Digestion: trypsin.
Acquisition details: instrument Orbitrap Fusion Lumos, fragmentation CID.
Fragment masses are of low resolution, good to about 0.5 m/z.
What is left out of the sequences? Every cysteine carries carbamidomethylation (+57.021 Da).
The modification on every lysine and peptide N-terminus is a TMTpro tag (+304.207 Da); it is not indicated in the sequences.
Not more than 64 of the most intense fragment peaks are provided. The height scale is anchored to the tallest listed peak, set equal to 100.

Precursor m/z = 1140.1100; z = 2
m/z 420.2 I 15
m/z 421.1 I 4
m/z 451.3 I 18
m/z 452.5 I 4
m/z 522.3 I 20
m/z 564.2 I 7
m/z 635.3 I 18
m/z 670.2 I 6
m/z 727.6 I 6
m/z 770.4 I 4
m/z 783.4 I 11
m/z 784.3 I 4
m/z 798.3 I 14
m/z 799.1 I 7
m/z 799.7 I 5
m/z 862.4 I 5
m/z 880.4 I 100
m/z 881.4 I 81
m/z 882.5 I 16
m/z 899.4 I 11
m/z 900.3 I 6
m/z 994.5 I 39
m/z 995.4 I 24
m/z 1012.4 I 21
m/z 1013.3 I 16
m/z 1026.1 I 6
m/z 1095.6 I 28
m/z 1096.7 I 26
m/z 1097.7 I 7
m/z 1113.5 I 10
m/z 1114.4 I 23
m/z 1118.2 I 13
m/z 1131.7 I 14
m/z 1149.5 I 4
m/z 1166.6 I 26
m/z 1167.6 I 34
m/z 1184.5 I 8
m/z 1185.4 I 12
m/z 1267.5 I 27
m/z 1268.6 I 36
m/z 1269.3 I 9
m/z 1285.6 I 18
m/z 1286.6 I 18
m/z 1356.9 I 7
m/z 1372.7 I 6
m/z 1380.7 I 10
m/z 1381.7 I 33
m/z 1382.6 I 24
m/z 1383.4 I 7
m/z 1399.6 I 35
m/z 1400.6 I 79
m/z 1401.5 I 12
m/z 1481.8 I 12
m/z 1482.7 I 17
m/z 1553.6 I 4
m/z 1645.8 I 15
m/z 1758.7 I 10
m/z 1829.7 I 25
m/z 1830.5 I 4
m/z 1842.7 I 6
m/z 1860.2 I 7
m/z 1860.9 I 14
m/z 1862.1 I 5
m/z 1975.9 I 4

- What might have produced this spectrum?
  DSGAYTLTATNPGGFAK 99%

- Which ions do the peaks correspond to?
  b1 at 420.2; b1 isotope at 421.1; y1 at 451.3; y1 isotope at 452.5; y2 at 522.3; b3 at 564.2; b4 at 635.3; a5 at 770.4; y5 at 783.4; y5 isotope at 784.3; b5 at 798.3; y6-H2O at 862.4; y6 at 880.4; b6 at 899.4; b6 isotope at 900.3; y7 at 994.5; y7 isotope at 995.4; b7 at 1012.4; b7 isotope at 1013.3; y8 at 1095.6; b8 at 1113.5; y9-NH3 at 1149.5; y9 at 1166.6; b9 at 1184.5; y10 or b10-H2O at 1267.5; b10 at 1285.6; y11 at 1380.7; b11-H2O at 1381.7; b11 at 1399.6; y12 at 1481.8; b13 at 1553.6

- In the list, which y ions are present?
  y1, y2, y5, y6, y7, y8, y9, y11 and y12.